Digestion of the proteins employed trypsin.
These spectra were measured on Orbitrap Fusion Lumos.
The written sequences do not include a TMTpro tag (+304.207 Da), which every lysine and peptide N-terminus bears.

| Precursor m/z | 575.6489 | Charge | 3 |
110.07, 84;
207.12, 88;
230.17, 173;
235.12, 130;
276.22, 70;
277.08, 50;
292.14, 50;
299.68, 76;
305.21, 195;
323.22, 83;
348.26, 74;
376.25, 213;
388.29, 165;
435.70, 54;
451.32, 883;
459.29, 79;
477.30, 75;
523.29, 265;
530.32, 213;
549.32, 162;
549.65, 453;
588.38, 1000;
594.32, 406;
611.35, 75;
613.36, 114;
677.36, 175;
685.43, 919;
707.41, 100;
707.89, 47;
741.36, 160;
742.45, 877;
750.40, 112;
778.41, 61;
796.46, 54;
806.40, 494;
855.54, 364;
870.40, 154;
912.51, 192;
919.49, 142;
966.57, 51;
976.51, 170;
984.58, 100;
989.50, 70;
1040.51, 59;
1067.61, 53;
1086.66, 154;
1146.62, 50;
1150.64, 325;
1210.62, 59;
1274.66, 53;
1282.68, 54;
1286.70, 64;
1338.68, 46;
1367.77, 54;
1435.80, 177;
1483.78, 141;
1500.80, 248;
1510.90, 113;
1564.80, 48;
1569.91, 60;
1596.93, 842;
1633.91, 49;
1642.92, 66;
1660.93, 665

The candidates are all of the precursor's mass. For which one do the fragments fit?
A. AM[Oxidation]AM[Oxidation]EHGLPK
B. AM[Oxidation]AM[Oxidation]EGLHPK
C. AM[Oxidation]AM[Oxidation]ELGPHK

Candidate C, AM[Oxidation]AM[Oxidation]ELGPHK. A count of matched b and y ions gives 8 for A, 10 for B and 12 for C.

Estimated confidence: 99%
Peak assignments: y1 = 451.32, y2 = 588.38, y3 = 685.43, y4 = 742.45, y5 = 855.54, y6 = 984.58, b1 = 376.25, b2 = 523.29, b3 = 594.32, b4 = 741.36, b5 = 870.40, b7 = 1040.51, y6-H2O = 966.57, y7-CH4SO = 1067.61, b2-CH4SO = 459.29, b3-CH4SO = 530.32, b4-CH4SO = 677.36, b5-CH4SO = 806.40, b6-CH4SO = 919.49, b7-CH4SO = 976.51, b9-CH4SO = 1210.62, a1 = 348.26, internal-PH-CO = 207.12, internal-PH = 235.12, internal-M[Oxidation]E = 277.08, internal-GPH = 292.14, imm H = 110.07, cleaved tag = 305.21